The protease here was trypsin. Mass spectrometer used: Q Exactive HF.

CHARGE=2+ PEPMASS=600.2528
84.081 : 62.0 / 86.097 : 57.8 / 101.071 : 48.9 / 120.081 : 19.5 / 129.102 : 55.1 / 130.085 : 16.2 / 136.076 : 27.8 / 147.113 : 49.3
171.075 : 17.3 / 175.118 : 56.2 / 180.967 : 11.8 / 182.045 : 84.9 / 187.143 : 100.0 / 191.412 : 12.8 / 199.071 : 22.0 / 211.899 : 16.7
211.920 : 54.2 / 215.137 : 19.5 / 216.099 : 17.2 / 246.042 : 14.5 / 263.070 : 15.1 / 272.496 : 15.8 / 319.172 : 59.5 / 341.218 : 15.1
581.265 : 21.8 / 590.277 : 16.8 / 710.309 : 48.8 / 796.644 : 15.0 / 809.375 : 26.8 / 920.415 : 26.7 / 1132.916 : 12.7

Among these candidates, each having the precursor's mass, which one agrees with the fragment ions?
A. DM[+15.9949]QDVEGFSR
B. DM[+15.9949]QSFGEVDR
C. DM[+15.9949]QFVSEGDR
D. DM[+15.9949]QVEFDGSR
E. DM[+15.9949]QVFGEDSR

The answer is D. Matches (b and y ions) = 3 for A, 3 for B, 3 for C, 6 for D and 4 for E.

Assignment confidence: 99%
Fragment annotation:
319.172: y3
175.118: y1
101.071: imm Q
710.309: y6
809.375: y7
920.415: y8-NH3
199.071: b2-CH4SO
581.265: y5
120.081: imm F
263.070: b2